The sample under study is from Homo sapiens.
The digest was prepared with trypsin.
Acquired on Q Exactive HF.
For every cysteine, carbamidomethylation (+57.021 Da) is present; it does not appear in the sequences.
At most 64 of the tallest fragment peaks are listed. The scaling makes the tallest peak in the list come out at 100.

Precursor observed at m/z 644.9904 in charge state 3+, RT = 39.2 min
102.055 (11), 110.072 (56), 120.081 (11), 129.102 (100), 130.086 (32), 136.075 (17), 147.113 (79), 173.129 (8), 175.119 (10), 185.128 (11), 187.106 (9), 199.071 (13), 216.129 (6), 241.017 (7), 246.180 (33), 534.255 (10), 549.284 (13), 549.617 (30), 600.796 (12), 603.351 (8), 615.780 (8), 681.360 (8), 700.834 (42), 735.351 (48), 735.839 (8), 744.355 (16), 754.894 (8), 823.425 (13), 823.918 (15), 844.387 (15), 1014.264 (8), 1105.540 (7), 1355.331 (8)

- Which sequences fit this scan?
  {"[Acetyl]-SSAHFNRGPAYGLSAEVK": "very strong, 99%"}

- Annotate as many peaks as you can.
  129.102 -> y1-H2O; 147.113 -> y1; 110.072 -> H immonium; 735.351 -> b14-H2O^2; 700.834 -> b13^2; 246.180 -> y2; 130.086 -> y1-NH3; 136.075 -> Y immonium; 744.355 -> b14^2; 844.387 -> b16^2; 549.284 -> y15^3; 199.071 -> b2-H2O; 823.425 -> y15^2; 102.055 -> a1; 120.081 -> F immonium; 534.255 -> b10^2; 735.839 -> b14-NH3^2; 615.780 -> b11^2; 681.360 -> y13^2; 754.894 -> y14^2